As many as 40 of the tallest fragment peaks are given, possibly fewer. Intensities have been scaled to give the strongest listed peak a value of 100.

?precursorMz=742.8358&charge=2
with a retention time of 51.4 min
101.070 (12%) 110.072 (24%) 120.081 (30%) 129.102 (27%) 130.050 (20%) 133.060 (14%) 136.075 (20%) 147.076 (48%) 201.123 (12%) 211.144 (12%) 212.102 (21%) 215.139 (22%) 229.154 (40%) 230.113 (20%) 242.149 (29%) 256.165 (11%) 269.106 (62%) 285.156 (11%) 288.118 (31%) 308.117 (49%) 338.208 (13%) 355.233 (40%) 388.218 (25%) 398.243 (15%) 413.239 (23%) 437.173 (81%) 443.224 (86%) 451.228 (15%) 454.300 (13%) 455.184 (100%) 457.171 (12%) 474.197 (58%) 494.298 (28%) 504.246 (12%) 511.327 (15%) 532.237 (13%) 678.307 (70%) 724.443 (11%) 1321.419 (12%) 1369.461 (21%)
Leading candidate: GFNSSTNVPTEGFQ (confidence 60%)
Assigned peaks: [(678.307, "y6"), (147.076, "y1"), (120.081, "imm. F"), (130.050, "y1-NH3"), (101.070, "imm. Q")]

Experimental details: The sample was prepared from Mus musculus. Which protease was used? None; the peptides were measured undigested. The mass spectrometer was Q Exactive.